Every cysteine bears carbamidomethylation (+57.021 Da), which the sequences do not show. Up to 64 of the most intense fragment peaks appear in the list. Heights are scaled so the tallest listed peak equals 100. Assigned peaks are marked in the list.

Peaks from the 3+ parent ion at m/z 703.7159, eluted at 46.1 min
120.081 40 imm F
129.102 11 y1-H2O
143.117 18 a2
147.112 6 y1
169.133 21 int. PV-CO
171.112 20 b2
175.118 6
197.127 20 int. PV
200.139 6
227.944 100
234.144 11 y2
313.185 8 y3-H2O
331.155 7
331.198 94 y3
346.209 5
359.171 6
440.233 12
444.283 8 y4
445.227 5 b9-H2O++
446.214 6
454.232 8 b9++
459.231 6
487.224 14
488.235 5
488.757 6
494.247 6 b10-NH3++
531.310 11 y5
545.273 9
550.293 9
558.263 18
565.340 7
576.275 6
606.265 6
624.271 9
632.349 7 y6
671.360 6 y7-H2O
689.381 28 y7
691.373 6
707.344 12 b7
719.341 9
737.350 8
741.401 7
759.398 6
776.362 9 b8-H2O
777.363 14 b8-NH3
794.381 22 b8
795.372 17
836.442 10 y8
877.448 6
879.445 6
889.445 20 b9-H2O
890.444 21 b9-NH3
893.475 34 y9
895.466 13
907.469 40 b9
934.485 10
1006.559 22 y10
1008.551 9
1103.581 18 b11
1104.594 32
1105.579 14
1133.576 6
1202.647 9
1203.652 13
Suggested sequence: VALNDGHSIPVLGFGTSIPSK (confidence 99%)
Modified residues: none | Formula: C95H153N25O29 | Error: -0.3 ppm | Matched intensity: 57% | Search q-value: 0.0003 | From protein: Aldo-keto reductase family 1 member C1 homolog isoform X1 (LOC101719086, A0AAX6PTS7) | Residues: 8-28 | Measured neutral mass: 2108.126 Da | Order not shown by the fragments: V1-A2, L3-H7, P10-V11

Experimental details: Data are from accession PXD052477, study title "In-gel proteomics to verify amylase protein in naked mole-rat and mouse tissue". The study's record names Mus musculus and Heterocephalus glaber. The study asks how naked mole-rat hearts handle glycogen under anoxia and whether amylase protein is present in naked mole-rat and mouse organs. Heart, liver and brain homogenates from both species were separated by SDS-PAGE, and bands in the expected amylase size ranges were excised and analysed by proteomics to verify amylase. Tissue homogenized in RIPA, SDS-PAGE, gel bands (22-65 kDa) excised, reduced, alkylated, trypsin digested, StageTip cleanup; nanoLC C18 on Orbitrap Exploris 480 with FAIMS (-40/-60 V), DDA top 12. Conditions of this sample: extract: in-gel tryptic digest. Proteolysis was carried out with trypsin. Precursors were fragmented using HCD; instrument: Orbitrap Exploris 480.